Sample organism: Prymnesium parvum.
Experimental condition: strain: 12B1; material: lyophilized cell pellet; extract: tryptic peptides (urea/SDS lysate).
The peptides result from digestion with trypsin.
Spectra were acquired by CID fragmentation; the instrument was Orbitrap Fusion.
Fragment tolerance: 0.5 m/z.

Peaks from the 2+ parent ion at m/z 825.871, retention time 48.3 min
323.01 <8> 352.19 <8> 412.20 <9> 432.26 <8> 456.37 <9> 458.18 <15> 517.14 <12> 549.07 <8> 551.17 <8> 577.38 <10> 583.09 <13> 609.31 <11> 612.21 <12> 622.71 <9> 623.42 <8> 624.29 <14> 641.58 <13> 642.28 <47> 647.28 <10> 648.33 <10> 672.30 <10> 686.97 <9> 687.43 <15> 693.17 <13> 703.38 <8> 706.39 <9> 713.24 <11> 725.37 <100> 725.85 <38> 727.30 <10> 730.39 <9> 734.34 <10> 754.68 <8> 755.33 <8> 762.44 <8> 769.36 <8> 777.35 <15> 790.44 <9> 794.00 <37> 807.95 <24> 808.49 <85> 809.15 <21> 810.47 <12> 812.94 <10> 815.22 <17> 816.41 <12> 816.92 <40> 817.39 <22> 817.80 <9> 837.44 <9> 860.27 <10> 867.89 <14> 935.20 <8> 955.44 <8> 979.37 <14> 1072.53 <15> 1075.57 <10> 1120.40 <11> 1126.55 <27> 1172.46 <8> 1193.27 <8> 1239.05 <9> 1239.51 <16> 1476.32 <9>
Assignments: {"725.37": "y12^2", "816.92": "parent-H2O^2", "1126.55": "y9", "1239.51": "y10", "979.37": "y8", "1120.40": "b10", "672.30": "b6", "412.20": "b4", "703.38": "y6"}
Best match: NSPIIM[+15.9949]EM[+15.9949]GDQEVR
Posterior probability: 99%
Elemental formula: C66H111N19O26S2
Calculated monoisotopic mass: 1649.7389 Da
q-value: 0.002
Organism: Prymnesium parvum
Stretches of unproven order: N1-S2, P3-I4, E7-M8, G9-D10, Q11-R14